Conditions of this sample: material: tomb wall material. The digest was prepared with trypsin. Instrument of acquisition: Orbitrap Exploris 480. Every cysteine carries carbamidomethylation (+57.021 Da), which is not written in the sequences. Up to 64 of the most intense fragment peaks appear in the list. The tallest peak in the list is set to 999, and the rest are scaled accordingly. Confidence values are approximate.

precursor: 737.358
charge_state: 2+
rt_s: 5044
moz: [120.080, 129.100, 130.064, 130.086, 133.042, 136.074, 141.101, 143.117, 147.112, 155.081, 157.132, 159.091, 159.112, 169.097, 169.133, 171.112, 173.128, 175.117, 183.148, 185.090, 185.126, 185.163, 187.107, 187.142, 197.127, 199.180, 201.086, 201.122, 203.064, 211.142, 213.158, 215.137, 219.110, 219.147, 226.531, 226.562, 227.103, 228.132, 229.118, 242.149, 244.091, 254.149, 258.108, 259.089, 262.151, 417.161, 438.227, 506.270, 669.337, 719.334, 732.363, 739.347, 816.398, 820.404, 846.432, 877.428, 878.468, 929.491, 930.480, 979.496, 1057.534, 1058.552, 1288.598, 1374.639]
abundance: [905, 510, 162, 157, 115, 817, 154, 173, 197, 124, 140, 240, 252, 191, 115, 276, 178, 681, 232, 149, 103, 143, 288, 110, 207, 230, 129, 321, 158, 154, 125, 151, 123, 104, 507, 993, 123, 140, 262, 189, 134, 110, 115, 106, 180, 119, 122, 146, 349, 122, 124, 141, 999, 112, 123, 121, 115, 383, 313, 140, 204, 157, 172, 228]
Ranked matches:
1) VSDDQLFYLMSR, 0.99
PTMs: none | Formula: C65H100N16O21S | Share of listed intensity explained: 38% | Backbone bonds with an ion: 9 of 11 | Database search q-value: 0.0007
Marked peaks: 120.080 Imm-F, 136.074 Imm-Y, 159.112 a2+, 169.097 b2-H2O+, 175.117 y1+, 187.107 b2+, 262.151 y2+, 417.161 b4+, 506.270 y4+, 669.337 y5+, 816.398 y6+, 929.491 y7+, 1057.534 y8+, 1374.639 y11+